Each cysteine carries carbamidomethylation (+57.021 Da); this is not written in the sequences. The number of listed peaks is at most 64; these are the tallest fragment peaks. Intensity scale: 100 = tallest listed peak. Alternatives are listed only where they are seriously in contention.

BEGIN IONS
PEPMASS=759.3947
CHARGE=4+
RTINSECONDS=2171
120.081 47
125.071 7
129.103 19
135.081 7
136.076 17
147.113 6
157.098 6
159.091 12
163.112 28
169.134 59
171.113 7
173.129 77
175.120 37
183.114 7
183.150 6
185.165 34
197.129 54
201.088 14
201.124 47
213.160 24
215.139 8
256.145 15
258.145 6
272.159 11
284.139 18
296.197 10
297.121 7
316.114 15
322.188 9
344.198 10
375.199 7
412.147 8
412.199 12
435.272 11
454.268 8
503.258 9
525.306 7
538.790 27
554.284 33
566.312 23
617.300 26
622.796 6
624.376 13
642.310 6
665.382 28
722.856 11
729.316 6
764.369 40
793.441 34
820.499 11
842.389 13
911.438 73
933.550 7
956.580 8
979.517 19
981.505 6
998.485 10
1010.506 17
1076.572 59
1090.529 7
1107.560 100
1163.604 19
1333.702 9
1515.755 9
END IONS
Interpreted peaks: 175.120 [y1 +R], 375.199 [y3 +AE], 503.258 [y4 +Q], 617.300 [y5 +N], 764.369 [y6 +F], 911.438 [y7 +F], 1010.506 [y8 +V], 1107.560 [y9 +P], 554.284 [y9²⁺], 201.124 [b2 +SL], 272.159 [b3 +A], 722.856 [b13²⁺], 1090.529 [y9-NH3], 183.114 [b2-H2O], 173.129 [a2], 169.134 [internal VP-CO], 171.113 [internal AV], 185.165 [internal VI-CO], 197.129 [internal VP], 201.088 [internal AE], 213.160 [internal VI], 215.139 [internal IT], 296.197 [internal VPV], 316.114 [internal AED], 344.198 [internal PVF], 454.268 [internal PIKD], 525.306 [internal PIKDA], 624.376 [internal PIKDAV], 120.081 [Imm-F]
ID: SLAEDFAEQPIKDAVITVPVFFNQAER
Confidence: 90%
Formula: C138H212N34O43 | Monoisotopic mass: 3033.5448 Da | Precursor error: +1.6 ppm | Explained intensity: 62% | Backbone bonds with an ion: 11 of 26 | Taxon: Homo sapiens | Measured neutral mass: 3033.550 Da | Stretches of unproven order: S1-L2, E4-D13, A14-V18, A25-E26

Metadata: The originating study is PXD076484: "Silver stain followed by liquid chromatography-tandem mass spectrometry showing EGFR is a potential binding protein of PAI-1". The origin of the sample is Homo sapiens. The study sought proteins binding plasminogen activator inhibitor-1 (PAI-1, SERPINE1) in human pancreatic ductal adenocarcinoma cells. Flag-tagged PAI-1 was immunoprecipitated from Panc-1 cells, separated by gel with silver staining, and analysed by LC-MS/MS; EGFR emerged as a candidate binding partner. The sample: strain: Panc-1; material: pancreatic ductal adenocarcinoma cells; treatment: pull-down with bait Flag-PAI-1; extract: anti-Flag immunoprecipitate. The digestion used trypsin. Acquisition: HCD on Q Exactive Plus.